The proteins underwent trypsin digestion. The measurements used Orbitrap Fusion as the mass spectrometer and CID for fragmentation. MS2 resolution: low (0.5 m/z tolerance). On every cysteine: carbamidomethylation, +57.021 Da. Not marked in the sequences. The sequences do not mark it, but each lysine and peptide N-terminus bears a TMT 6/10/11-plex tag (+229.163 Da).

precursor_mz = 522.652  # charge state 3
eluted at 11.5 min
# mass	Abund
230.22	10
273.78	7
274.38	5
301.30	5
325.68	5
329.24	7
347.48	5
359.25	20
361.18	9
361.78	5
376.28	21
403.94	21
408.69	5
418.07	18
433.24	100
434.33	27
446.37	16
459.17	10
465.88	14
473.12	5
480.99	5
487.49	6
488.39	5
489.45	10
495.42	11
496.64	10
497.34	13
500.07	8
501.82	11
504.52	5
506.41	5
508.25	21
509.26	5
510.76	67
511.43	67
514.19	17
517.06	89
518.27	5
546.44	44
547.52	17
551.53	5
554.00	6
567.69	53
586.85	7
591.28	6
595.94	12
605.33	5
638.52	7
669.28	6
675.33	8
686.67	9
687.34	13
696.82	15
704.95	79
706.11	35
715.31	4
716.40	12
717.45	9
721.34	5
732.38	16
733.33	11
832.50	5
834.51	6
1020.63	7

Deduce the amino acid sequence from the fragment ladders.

The precursor m/z of 522.652 at charge 3+ translates to a neutral mass of 1564.934 Da.

y series, C-terminal residue first, counted from water plus a proton (19.018):
y1 376.28: +357.26 = K(+229.16)
y2 433.24: +56.96 = G
y3 546.44: +113.20 = L/I
y4 675.33: +128.89 = E
y5 732.38: +57.05 = G
From the last y ion to the whole peptide (MH+): 833.56 = a gap of unknown composition

b-ion series, N-terminus onward, starting at 1.007 (a proton):
b? 721.34: +720.33 = a gap of unknown composition
b? 834.51: +113.17 = L/I
b? 1020.63: +186.12 = a mass that would fit W, or A + D, or E + G, or S + V
From the end of the b ladder to the whole peptide (MH+, less water): 527.30 = a gap of unknown composition

These steps get as far as {720.33}LGELGK, leaving the gaps open. L stands for leucine or isoleucine, which have the same mass.

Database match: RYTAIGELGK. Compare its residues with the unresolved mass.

720.33 = [TMT6plex]-RYTA (calculated 720.412)
Calculated mass 1564.934 Da; observed 1564.934 Da.

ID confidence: 0.99
Ions assigned:
273.78 y3^2+
325.68 b3^2+
359.25 y1-NH3
361.18 b4^2+
376.28 y1
418.07 b5^2+
433.24 y2
434.33 y2 isotope
446.37 b6^2+
459.17 y7^2+
501.82 b7-H2O^2+
510.76 b7^2+
517.06 prec-H2O^3+
546.44 y3
547.52 y3 isotope
567.69 b8^2+
595.94 b9^2+
675.33 y4
721.34 b4
732.38 y5
834.51 b5
1020.63 b7